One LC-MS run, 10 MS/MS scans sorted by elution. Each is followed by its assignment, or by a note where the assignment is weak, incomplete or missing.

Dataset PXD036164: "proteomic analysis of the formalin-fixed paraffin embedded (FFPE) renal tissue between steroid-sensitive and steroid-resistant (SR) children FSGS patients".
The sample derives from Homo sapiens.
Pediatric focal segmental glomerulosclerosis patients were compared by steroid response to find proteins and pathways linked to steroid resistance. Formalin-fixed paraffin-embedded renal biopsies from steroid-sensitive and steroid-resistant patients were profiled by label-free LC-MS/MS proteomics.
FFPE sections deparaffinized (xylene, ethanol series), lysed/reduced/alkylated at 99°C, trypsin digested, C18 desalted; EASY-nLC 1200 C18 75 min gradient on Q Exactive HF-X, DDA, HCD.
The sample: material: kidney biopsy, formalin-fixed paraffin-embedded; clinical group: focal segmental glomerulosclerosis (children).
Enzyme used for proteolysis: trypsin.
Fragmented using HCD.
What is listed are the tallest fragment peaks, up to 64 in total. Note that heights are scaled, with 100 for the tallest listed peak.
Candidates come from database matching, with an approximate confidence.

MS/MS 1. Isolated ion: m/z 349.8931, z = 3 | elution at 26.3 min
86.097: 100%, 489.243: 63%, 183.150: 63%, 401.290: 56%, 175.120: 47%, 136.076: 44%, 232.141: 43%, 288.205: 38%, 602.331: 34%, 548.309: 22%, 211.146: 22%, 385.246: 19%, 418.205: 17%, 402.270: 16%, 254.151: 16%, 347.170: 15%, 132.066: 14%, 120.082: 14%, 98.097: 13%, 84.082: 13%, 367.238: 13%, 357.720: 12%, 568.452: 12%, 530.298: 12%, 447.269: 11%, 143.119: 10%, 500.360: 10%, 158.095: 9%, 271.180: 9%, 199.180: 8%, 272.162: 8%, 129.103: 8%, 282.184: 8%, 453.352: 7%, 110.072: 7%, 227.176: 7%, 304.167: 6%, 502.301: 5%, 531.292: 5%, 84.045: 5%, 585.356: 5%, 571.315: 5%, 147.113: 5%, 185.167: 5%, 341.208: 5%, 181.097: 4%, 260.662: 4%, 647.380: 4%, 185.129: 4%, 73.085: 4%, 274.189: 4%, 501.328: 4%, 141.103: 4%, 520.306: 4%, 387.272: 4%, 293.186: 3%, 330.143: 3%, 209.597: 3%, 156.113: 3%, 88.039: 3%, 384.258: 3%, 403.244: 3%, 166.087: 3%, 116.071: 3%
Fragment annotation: {"y1 +R": 175.120, "y2 +L": 288.205, "y3 +L": 401.290, "y4 +V": 500.360, "b2 +EK[Methyl]": 272.162, "b3 +I": 385.246, "b4 +Y": 548.309, "b5 +V": 647.380, "y1-NH3": 158.095, "y2-NH3": 271.180, "y3-NH3": 384.258, "b2-H2O": 254.151, "b3-H2O": 367.238, "b4-H2O": 530.298, "internal LL-CO": 199.180, "internal LL": 227.176, "E-H2O immonium": 84.045, "L/I immonium": 86.097, "Y immonium": 136.076}
Rank 1: EK[Methyl]IYVLLR
Conf.: moderate, 65%
Lower-ranked matches: E[Methyl]KIYVLLR [very low, 25%]
Localization is not certain.
Protein: Enhancer of rudimentary homolog (ERH, P84090); Protein positions: 89-96; Organism: Homo sapiens

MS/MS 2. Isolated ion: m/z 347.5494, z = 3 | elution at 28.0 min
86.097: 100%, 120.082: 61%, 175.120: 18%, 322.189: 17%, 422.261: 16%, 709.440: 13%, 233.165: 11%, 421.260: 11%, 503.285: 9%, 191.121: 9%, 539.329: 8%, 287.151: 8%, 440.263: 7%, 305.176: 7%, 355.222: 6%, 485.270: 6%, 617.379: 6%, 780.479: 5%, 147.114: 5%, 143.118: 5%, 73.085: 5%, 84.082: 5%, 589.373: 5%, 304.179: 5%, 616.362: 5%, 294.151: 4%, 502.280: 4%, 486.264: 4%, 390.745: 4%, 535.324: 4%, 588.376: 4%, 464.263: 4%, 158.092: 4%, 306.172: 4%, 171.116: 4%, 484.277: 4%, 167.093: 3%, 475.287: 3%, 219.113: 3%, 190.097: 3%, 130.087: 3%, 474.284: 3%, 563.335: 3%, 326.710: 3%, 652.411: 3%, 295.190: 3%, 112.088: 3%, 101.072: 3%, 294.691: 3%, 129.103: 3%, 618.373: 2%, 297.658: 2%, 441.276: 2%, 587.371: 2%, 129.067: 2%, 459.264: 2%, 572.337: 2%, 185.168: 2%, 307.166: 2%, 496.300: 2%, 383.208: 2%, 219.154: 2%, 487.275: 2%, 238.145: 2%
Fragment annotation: {"y1 +K": 147.114, "y3 +H[Carbamidomethyl]V": 440.263, "y4 +V": 539.329, "y5 +L": 652.411, "y5 2+": 326.710, "y6 +G": 709.440, "y6 2+": 355.222, "y7 +A": 780.479, "y7 2+": 390.745, "y1-H2O": 129.103, "y1-NH3": 130.087, "a2": 233.165, "internal AG-CO": 101.072, "internal AG": 129.067, "internal FA": 219.113, "internal GLVH[Carbamidomethyl]": 464.263, "K-NH3 immonium": 84.082, "L/I immonium": 86.097, "F immonium": 120.082}
Rank 1: LFAGLVH[Carbamidomethyl]VK
Conf.: moderate, 75%

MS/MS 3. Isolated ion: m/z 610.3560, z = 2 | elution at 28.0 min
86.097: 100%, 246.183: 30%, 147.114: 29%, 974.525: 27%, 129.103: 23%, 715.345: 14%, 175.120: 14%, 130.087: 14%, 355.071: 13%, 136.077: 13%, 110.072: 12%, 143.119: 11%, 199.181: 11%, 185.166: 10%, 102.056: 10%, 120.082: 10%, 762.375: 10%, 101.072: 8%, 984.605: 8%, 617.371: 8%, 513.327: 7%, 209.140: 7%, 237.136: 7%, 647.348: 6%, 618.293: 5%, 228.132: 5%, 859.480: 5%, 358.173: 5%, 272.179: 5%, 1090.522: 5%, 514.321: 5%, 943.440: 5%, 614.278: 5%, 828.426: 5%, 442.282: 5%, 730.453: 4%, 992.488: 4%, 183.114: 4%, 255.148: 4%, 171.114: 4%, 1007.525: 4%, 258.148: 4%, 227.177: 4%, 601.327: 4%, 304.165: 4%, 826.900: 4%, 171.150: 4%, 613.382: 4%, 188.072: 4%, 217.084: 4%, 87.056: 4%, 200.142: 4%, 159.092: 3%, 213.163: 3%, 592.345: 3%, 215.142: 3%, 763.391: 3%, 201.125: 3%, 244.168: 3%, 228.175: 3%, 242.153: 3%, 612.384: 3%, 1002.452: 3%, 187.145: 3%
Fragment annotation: none made
Rank 1: unknown

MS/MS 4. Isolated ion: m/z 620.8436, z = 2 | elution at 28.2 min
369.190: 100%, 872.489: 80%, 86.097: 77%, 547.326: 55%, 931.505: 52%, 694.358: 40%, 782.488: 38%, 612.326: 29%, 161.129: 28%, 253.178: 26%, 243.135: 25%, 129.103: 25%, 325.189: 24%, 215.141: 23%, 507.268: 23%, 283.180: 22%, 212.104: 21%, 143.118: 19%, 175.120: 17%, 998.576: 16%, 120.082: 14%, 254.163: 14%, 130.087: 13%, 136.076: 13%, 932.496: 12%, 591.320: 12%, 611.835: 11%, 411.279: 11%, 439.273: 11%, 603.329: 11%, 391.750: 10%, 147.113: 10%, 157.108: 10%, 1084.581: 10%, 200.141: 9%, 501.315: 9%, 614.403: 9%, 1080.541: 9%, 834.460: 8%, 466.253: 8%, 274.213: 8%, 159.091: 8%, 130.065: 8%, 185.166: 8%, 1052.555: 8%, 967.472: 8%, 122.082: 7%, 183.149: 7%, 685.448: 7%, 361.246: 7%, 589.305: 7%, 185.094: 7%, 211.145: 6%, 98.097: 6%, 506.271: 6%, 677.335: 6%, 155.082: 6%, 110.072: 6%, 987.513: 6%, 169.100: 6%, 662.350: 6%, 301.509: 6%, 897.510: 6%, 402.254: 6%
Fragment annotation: none made
Rank 1: no peptide assigned

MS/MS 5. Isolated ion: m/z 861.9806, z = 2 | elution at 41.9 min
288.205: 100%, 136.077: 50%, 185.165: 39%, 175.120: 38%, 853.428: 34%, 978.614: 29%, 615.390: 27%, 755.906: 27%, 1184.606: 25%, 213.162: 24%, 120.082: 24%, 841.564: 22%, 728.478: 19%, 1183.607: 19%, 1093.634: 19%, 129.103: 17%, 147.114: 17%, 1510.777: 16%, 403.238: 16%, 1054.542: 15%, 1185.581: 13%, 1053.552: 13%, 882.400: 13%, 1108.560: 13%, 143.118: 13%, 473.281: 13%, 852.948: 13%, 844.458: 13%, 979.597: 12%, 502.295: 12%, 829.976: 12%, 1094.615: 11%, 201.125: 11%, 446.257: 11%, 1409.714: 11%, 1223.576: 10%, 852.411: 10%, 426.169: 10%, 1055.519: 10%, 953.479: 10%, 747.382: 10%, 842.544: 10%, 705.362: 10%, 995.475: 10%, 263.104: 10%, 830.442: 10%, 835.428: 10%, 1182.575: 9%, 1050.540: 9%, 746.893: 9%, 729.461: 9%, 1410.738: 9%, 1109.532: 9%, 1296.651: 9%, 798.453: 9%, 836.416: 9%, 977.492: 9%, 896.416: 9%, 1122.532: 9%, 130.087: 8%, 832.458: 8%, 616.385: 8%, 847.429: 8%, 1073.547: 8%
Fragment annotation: {"y1 +R": 175.120, "y2 +L": 288.205, "y4 +VD": 502.295, "y5 +L": 615.390, "y6 +I": 728.478, "y7 +L": 841.564, "y8 +H": 978.614, "y9 +N[Deamidated]": 1093.634, "y13": 1409.714, "y13 2+": 705.362, "y14 +T": 1510.777, "y14 2+": 755.906, "b2 +IV": 213.162, "b9": 882.400, "b10 +L": 995.475, "b11 +I": 1108.560, "y14-H2O 2+": 746.893, "y14-NH3 2+": 747.382, "a2": 185.165, "internal VT": 201.125}
Rank 1: IVTGGSDN[Deamidated]HLILVDLR
Conf.: very high, 98%
Calculated mass: 1721.9312 Da; Protein: Serine hydroxymethyltransferase, cytosolic (SHMT1, P34896); Protein positions: 349-364; Organism: Homo sapiens; Order taken from the database: I1-V2, G4-D7, V13-D14

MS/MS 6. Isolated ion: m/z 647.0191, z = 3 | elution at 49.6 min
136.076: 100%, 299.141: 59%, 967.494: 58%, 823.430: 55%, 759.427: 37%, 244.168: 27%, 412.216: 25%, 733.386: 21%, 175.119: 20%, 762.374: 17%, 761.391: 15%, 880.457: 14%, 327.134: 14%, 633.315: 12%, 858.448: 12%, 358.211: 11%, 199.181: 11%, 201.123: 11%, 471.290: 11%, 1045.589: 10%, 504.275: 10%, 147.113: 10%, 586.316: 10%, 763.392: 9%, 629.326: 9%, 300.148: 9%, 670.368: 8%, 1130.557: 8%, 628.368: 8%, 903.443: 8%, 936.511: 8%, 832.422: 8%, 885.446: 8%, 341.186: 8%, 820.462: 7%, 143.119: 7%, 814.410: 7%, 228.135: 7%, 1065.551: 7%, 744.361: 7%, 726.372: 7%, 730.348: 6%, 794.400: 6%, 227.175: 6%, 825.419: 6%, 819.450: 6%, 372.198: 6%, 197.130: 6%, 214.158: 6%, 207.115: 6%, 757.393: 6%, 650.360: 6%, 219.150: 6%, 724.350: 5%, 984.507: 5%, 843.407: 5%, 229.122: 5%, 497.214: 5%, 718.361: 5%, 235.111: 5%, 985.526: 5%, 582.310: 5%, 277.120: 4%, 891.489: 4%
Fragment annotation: {"y1 +R": 175.119, "y6": 726.372, "y7 +P": 823.430, "y7 2+": 412.216, "y8 +L": 936.511, "b8": 832.422, "y7-CH4SO": 759.427, "b7-H2O": 757.393, "b8-H2O": 814.410, "b9-H2O": 885.446, "b10-H2O": 984.507, "a2": 214.158, "internal AVG": 228.135}
Rank 1: QLFESAVGAVLPGPM[Oxidation]LHR at M+1
Conf.: moderate, 75%
Lower-ranked matches: QLFESAVGAVLPGP[Oxidation]MLHR at M+1 [very low, 10%]; QLFESAVGAVLP[Oxidation]GPMLHR at M+1 [very low, 5%]
Localization is not certain.
Protein: Glycerate kinase (GLYCTK, Q8IVS8); Protein positions: 40-57; Organism: Homo sapiens

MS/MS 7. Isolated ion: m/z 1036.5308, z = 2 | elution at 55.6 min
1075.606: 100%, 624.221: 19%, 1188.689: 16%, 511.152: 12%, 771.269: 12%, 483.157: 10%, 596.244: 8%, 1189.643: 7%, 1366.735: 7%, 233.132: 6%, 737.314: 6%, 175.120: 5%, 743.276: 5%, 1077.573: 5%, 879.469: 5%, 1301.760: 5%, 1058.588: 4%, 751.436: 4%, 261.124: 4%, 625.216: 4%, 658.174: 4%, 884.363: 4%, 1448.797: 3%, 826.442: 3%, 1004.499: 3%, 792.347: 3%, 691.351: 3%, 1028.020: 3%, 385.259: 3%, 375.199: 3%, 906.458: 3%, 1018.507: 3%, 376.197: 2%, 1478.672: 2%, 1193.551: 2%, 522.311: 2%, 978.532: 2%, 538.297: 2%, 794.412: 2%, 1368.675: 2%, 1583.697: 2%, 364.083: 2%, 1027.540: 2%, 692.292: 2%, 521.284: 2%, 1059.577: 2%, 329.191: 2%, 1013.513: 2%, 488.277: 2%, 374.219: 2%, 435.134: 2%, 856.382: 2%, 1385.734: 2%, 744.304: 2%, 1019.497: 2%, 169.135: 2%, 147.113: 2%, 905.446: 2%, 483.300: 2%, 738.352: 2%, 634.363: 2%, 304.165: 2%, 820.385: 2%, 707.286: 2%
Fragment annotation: {"y1 +R": 175.120, "y3 +PI": 385.259, "y4 +H": 522.311, "y7 +QTQ": 879.469, "y8 +V": 978.532, "y9 +P": 1075.606, "y9 2+": 538.297, "y10 +I": 1188.689, "y11 +L": 1301.760, "y15 2+": 906.458, "b2 +M[Oxidation]I": 261.124, "b6": 771.269, "b7 +L": 884.363, "b10 +IPV": 1193.551, "y9-NH3": 1058.588, "a2": 233.132, "a6": 743.276, "p-NH3 2+": 1028.020, "internal PVQTQH": 691.351, "internal PC[Trioxidation]DFLI": 737.314}
Rank 1: M[Oxidation]IPC[Trioxidation]DFLIPVQTQHPIR
Conf.: high, 85%
Calculated mass: 2071.0231 Da; Protein: Glucose-6-phosphate isomerase (GPI, P06744); Protein positions: 401-417; Organism: Homo sapiens; Order taken from the database: M1-I2, P3-F6, Q11-Q13, P15-I16

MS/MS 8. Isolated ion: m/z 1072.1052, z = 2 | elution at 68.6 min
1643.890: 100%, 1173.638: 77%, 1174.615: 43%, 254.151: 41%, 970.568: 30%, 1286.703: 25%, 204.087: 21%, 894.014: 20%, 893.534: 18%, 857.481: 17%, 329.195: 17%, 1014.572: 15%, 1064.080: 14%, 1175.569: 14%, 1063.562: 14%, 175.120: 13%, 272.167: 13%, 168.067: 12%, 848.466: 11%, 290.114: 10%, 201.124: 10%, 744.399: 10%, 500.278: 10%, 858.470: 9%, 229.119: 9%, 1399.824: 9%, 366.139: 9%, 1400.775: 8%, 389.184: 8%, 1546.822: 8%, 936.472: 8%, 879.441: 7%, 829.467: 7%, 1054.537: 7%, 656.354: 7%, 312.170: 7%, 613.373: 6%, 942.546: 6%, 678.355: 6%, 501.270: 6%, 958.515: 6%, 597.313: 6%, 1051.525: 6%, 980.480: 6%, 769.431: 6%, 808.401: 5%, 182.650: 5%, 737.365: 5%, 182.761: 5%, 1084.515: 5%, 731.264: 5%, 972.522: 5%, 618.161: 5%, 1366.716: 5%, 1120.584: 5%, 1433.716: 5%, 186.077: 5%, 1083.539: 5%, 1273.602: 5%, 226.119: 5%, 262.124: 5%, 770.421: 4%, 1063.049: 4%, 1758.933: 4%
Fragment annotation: {"y1 +R": 175.120, "y3 +PG": 329.195, "y6 +YSV": 678.355, "y8 +AV": 848.466, "y11 +PVE": 1173.638, "y12 +L": 1286.703, "y15 +PFL": 1643.890, "y16 2+ +K[Methyl]": 893.534, "y18 2+ +LE": 1014.572, "b2 +DL": 229.119, "b4 +EK[Methyl]": 500.278, "b5 +P": 597.313, "b6 +F": 744.399, "b7 +L": 857.481, "b8 +L": 970.568, "b15 2+": 858.470, "y3-NH3": 312.170, "a2": 201.124, "p-NH3 2+": 1063.562, "internal VPG": 254.151}
Rank 1: DLEK[Methyl]PFLLPVEAVYSVPGR
Conf.: high, 85%
Calculated mass: 2142.1725 Da; Protein: Elongation factor Tu, mitochondrial (TUFM, P49411); Protein positions: 256-274; Organism: Homo sapiens; Order taken from the database: P9-E11, A12-V13, Y14-S15, P17-G18

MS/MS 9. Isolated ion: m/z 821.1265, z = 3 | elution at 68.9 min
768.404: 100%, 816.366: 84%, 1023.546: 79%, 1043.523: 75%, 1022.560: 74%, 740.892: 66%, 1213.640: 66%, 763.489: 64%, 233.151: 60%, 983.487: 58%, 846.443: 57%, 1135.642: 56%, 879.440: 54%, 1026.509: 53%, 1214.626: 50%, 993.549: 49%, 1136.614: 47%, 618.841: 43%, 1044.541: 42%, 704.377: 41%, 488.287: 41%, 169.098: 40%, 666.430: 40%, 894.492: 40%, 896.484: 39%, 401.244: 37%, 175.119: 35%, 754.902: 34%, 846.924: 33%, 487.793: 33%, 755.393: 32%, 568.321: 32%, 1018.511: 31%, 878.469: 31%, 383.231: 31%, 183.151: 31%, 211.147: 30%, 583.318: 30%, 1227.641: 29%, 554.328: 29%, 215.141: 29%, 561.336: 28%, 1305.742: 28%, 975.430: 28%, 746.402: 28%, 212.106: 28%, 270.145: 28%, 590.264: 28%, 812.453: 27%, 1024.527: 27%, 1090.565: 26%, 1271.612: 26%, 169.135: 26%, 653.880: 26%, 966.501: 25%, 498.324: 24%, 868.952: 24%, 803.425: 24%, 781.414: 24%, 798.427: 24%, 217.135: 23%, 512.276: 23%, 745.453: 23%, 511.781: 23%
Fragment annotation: {"y5": 583.318, "y7 +GQ": 768.404, "y9 +FQ": 1043.523, "y11 +GL": 1213.640, "b4": 498.324, "b6 +PA": 666.430, "b10": 1022.560, "b10 2+": 511.781, "b11 +L": 1135.642, "b11 2+": 568.321, "b13 +LG": 1305.742, "y8-NH3": 879.440, "y9-NH3": 1026.509, "b7-H2O": 745.453}
Rank 1: LIK[Methyl]EPAPDSGLLGLFQGQNSLLH
Conf.: very low, 30%
Lower-ranked matches: LIKE[Methyl]PAPDSGLLGLFQGQNSLLH [very low, 10%]
Localization is not certain.

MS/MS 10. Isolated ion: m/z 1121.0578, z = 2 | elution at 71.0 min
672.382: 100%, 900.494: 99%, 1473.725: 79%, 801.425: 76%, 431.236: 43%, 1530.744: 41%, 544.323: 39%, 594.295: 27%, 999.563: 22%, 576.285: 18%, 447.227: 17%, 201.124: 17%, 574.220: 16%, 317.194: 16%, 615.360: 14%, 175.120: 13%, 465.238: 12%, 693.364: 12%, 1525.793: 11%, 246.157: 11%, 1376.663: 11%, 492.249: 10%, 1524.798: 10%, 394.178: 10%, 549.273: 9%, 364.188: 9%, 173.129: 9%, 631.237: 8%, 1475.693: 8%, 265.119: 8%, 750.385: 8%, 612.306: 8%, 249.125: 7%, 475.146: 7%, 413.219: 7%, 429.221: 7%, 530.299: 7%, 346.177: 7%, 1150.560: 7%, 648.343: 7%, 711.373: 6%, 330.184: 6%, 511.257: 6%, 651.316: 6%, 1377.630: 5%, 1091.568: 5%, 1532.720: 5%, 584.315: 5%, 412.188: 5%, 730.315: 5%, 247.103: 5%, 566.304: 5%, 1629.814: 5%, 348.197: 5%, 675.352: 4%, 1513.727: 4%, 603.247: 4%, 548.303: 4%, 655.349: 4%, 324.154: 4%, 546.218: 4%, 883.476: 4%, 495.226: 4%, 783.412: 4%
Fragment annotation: {"y1 +R": 175.120, "y2 +A": 246.157, "y3 +A": 317.194, "y4 +N": 431.236, "y5 +L": 544.323, "y6 +A": 615.360, "y7 +G": 672.382, "y8 +E": 801.425, "y9 +V": 900.494, "y10 +V": 999.563, "y11 +C[Trioxidation]": 1150.560, "y13 +PE": 1376.663, "b2 +TV": 201.124, "b3 +Y": 364.188, "b4 +T": 465.238, "b5 +F": 612.306, "b6 +V": 711.373, "y7-NH3": 655.349, "y8-H2O": 783.412, "b3-H2O": 346.177, "b4-H2O": 447.227, "b5-H2O": 594.295, "b6-H2O": 693.364, "b7-H2O": 750.385, "a2": 173.129, "a5": 584.315, "internal TF": 249.125, "internal YT": 265.119, "internal PPE": 324.154, "internal YTF-H2O": 394.178, "internal YTF": 412.188, "internal VYTF": 511.257, "internal PPEC[Trioxidation]V": 574.220}
Rank 1: TVYTFVGPPEC[Trioxidation]VVEGALNAAR
Conf.: high, 90%
Calculated mass: 2240.0783 Da; Protein: Formimidoyltransferase-cyclodeaminase (FTCD, O95954); Protein positions: 47-67; Organism: Homo sapiens; Order taken from the database: T1-V2, G7-P8, P9-E10